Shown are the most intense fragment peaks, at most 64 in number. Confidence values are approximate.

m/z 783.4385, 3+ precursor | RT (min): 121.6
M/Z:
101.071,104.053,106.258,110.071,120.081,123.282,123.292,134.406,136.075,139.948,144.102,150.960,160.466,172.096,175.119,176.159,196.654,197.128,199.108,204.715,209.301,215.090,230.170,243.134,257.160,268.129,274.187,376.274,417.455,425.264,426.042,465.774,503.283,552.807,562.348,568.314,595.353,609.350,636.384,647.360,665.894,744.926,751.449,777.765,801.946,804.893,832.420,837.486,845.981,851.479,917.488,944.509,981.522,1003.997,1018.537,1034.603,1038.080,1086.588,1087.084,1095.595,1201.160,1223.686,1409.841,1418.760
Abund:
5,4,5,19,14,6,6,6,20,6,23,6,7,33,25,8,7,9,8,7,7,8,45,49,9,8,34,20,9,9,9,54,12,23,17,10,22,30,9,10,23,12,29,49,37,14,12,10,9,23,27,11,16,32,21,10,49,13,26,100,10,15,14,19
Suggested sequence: [+229.1629]-NNK[+229.1629]DSSLLTGNVMELVR
Assignment confidence: 0.99
Modified residues: a TMT 6/10/11-plex tag on the N-terminus and a TMT 6/10/11-plex tag on K3
Chemical formula: C94[13C]8H176N26[15N]2O32S
Theoretical neutral mass: 2347.2935 Da
Precursor error: +0.1 ppm
Bonds covered: 11 of 16
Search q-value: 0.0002
Species: Felis catus
Stretches of unproven order: N1-D4, M13-E14
Peak assignments: 104.053 is imm. M, 175.119 is y1, 230.170 is cleaved tag, 257.160 is y2-NH3, 274.187 is y2, 465.774 is b4(2+), 552.807 is b6(2+), 609.350 is b7(2+), 647.360 is y5, 665.894 is b8(2+), 744.926 is b10(2+), 777.765 is precursor-NH3(3+), 801.946 is b11(2+), 851.479 is b12(2+), 917.488 is y8, 981.522 is b14(2+), 1018.537 is y9, 1086.588 is b6-H2O, 1418.760 is y13

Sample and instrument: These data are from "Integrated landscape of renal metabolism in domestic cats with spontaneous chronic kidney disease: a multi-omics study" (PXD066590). This one is from Felis catus. Peptides were produced with trypsin as the protease. Mass spectrometer used: Orbitrap Fusion Lumos.